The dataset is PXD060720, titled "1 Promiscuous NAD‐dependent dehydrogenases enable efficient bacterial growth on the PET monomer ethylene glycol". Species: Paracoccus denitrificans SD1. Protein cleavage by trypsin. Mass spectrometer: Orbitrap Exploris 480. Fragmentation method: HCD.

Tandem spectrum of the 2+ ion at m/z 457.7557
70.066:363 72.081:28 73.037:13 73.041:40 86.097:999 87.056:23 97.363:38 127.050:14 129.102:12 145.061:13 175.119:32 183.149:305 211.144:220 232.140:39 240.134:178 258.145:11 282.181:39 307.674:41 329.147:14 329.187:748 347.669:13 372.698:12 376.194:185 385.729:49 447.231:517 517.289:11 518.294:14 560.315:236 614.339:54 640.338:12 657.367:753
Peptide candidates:
1. GSLPLAGSGR: confident
Formula: C38H67N13O13; Calculated mass: 913.4981 Da; Precursor error: -1.4 ppm; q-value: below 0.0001; From protein: Uncharacterized protein (Pden_2204, A1B452); Position in protein: 176-185; Species: Paracoccus denitrificans; Order not fixed by the main ion series: G1-S2, G7-S8
Matched peaks: 70.07: imm(P), 86.10: imm(L/I), 127.05: b2-H2O, 145.06: b2, 175.12: y1, 183.15: int. LP-CO, 211.14: int. LP, 232.14: y2, 240.13: b3-H2O, 258.15: b3, 282.18: int. PLA, 329.19: y7++, 376.19: y4, 385.73: y8++, 447.23: y5, 560.32: y6, 640.34: y7-NH3, 657.37: y7